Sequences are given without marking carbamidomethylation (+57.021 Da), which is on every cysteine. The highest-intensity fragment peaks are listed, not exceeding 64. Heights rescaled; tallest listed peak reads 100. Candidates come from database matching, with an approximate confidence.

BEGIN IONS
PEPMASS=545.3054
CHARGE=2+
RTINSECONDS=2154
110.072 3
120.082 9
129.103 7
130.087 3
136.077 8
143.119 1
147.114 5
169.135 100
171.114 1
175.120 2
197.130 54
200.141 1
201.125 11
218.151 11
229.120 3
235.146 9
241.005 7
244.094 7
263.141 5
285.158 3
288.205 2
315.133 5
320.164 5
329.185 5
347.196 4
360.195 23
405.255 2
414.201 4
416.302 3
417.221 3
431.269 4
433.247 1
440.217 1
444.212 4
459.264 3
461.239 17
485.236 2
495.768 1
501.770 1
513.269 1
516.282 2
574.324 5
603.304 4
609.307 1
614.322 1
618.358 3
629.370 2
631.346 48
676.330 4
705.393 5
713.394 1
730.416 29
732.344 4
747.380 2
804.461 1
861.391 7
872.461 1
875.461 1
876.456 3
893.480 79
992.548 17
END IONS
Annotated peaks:
* 169.135 = a2
* 893.480 = y8
* 197.130 = b2
* 631.346 = y6
* 730.416 = y7
* 360.195 = b3
* 461.239 = y4
* 992.548 = y9
* 218.151 = y2
* 201.125 = y2-NH3
* 235.146 = internal VY-CO
* 136.077 = immonium Y
* 129.103 = y1-H2O
* 244.094 = internal NE
* 263.141 = internal VY
* 329.185 = y3-H2O
* 574.324 = y5
* 147.114 = y1
* 315.133 = internal NEA
* 320.164 = internal YVG
* 444.212 = y4-NH3
* 347.196 = y3
* 431.269 = a4
* 414.201 = internal GINE
* 876.456 = y8-NH3
* 459.264 = b4
* 285.158 = internal GIN
* 130.087 = y1-NH3
* 516.282 = b5
* 629.370 = b6
* 713.394 = y7-NH3
* 614.322 = y6-NH3
* 433.247 = internal YVGI
* 872.461 = b8
* 171.114 = internal GI
* 143.119 = internal GI-CO
* 200.141 = y2-H2O
* 875.461 = y8-H2O
Proposed sequence: PVYVGINEAK - secure, 99%
Theoretical neutral mass: 1088.5866 Da | Precursor mass error: +8.8 ppm | Share of listed intensity explained: 87% | Bond coverage: 9 of 9 | Precursor neutral mass: 1088.596 Da | Order taken from the database: none

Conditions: Organism: Homo sapiens. Note that fragmentation was by HCD.